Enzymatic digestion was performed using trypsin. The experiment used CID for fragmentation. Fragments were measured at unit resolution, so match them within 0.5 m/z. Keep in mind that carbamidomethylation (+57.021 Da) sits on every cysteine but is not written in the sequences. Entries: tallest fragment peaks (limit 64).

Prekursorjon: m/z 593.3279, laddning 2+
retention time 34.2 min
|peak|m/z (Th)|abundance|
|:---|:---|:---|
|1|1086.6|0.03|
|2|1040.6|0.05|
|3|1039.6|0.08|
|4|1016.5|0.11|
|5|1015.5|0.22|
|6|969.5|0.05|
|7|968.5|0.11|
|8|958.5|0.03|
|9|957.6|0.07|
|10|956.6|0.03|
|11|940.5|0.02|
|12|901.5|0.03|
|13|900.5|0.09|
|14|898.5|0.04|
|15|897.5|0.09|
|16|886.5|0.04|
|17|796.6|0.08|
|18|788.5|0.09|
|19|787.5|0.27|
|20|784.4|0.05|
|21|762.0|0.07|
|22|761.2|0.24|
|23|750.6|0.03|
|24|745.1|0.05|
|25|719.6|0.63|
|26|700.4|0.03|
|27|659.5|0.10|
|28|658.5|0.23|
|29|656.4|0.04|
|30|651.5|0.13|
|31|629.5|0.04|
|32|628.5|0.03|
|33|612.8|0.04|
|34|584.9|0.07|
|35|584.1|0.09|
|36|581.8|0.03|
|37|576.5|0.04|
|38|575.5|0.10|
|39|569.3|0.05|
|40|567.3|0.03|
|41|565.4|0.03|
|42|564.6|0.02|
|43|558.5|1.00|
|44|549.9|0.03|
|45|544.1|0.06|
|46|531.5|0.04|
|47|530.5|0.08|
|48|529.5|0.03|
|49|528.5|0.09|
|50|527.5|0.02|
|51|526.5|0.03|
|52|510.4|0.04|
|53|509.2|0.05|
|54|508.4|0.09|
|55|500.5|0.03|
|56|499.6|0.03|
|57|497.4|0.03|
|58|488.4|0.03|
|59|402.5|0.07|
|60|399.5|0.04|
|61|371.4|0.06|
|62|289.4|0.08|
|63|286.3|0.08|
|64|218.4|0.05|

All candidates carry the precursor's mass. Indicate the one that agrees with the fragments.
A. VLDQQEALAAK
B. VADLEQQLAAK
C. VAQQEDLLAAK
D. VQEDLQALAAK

Answer: B, VADLEQQLAAK. Matching b and y ions: 10 for A, 19 for B, 11 for C and 11 for D.

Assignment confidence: confident
Peak assignments: 286.3: b3; 508.4: y9++; 528.5: b5; 529.5: b5 isotope; 530.5: y5; 656.4: b6; 658.5: y6; 659.5: y6 isotope; 784.4: b7; 787.5: y7; 788.5: y7 isotope; 897.5: b8; 898.5: b8 isotope; 900.5: y8; 901.5: y8 isotope; 968.5: b9; 969.5: b9 isotope; 1015.5: y9; 1016.5: y9 isotope; 1039.6: b10; 1040.6: b10 isotope; 1086.6: y10